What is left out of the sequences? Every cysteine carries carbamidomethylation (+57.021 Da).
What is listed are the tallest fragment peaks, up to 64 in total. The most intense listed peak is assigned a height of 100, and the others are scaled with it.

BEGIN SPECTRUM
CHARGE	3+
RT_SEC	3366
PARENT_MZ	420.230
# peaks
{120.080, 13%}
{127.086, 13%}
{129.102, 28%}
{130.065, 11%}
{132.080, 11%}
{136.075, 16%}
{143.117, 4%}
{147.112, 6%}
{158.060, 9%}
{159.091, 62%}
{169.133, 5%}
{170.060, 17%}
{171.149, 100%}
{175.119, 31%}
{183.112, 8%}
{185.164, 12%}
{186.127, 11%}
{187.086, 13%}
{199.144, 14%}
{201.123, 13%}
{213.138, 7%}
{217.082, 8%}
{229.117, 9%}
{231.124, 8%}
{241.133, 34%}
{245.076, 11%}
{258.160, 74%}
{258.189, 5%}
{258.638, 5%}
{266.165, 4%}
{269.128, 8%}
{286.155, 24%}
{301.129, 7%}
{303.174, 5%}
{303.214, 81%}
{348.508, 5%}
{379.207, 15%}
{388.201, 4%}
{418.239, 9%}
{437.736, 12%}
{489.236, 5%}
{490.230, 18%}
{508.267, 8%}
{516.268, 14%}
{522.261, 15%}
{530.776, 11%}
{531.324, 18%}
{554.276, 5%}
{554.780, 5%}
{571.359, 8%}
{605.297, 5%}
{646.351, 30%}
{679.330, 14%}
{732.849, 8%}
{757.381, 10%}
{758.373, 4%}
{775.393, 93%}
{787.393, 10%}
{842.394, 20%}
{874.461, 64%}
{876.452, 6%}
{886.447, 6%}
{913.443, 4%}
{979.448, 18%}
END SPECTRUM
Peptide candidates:
- VVWVEDLDKR (secure, 99%)
Formula: C57H91N15O17
Theoretical neutral mass: 1257.6717 Da
Intensity explained: 62%
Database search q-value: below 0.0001
Protein match: ATP-dependent RNA helicase DDX3Y (DDX3Y, O15523)
Residues: 417-426
Labelled peaks:
  171.149 a2
  775.393 y6
  303.214 y2
  258.160 VW-CO internal
  874.461 y7
  159.091 imm. W
  175.119 y1
  646.351 y5
  286.155 VW internal
  531.324 y4
  522.261 y8-NH3++
  199.144 b2
  201.123 VE-CO internal
  437.736 y7++
  245.076 ED internal
  530.776 y8++
  757.381 y6-H2O
  418.239 y3
  229.117 VE internal
  217.082 ED-CO internal
  758.373 y6-NH3
  388.201 y6++
  266.165 y4++

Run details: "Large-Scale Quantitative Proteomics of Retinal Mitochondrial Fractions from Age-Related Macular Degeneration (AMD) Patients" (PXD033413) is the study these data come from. This one is from Homo sapiens. Sample conditions: material: retinal pigment epithelium, organelle-enriched fraction; clinical group: no AMD (Minnesota Grading System stage 1). The proteins underwent trypsin digestion. Analysis was carried out on Orbitrap Fusion Lumos.